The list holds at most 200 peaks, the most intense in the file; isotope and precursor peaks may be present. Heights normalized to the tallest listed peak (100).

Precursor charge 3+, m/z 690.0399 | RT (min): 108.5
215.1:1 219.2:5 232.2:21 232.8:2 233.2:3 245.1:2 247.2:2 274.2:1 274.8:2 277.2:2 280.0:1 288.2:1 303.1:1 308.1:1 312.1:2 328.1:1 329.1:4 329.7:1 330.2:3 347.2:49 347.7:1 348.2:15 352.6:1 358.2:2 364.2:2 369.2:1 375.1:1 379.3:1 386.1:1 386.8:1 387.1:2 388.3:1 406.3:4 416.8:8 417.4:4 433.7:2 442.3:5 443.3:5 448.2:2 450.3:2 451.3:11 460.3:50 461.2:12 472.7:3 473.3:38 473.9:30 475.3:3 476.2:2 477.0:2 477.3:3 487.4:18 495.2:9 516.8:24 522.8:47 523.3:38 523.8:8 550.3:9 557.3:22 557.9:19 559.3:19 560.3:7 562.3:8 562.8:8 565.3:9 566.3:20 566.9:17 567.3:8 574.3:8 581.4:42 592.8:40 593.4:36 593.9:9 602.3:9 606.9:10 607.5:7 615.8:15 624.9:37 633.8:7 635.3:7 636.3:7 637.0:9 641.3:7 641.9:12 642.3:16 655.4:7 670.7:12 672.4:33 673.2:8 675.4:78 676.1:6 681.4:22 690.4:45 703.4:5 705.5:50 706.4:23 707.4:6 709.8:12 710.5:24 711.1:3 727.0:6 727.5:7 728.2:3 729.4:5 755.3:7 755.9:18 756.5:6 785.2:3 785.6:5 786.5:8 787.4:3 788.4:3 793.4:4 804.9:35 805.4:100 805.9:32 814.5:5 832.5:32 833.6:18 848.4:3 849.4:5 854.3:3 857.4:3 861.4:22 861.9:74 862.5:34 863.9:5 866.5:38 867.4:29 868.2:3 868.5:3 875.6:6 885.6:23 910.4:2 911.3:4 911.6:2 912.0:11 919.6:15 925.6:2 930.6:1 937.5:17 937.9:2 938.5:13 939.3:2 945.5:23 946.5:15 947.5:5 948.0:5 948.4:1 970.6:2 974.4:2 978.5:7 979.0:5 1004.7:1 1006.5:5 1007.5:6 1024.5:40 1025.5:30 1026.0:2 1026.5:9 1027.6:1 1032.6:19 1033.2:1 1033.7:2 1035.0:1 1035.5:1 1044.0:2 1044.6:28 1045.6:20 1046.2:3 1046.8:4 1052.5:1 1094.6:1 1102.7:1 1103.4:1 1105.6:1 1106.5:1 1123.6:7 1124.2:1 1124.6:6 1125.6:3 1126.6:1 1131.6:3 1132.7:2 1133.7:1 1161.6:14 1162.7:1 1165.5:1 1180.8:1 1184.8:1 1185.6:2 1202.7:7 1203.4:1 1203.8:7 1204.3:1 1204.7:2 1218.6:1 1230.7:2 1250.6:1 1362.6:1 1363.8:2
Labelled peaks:
ion	m/z
y2	232.2
y3	347.2
y4-H2O	442.3
y4-NH3	443.3
y4	460.3
y4 isotope	461.2
b2	475.3
b8-H2O++	557.3
y5	559.3
y10++	562.3
b8++	566.3
b9-H2O++	592.8
b9++	602.3
b4	703.4
y6	706.4
y6 isotope	707.4
b11++	755.9
b12++	805.4
b5	832.5
b5 isotope	833.6
y7-H2O	848.4
y7-NH3	849.4
b13++	861.9
y7	866.5
y8	937.5
b6	945.5
b6 isotope	946.5
y9	1024.5
y9 isotope	1025.5
b7	1044.6
b7 isotope	1045.6
y10	1123.6
b8	1131.6
b8 isotope	1132.7
b9	1202.7
Suggested sequence: [+304.2071]-GLLDELVSAC[+57.0215]FVLDGR, probability 99%
PTMs: a TMTpro tag on the N-terminus and carbamidomethylation on C10
Calculated monoisotopic mass: 2067.0995 Da
Precursor error: -0.8 ppm
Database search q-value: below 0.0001
Protein match: Salicylate hydroxylase (KY5_7511, A0A291QLF0)
Organism: Streptomyces formicae
Residues whose order the peaks leave open: G1-L2, L3-D4, G15-R16

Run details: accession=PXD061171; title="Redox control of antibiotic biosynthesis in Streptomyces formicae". The sample under study is from Streptomyces formicae. Conditions of this sample: material: whole-cell biomass; medium: SFM agar; time: 5 days growth. Proteins were subjected to digestion with trypsin. Measured on Orbitrap Eclipse (CID). MS2 resolution: low (0.5 m/z tolerance).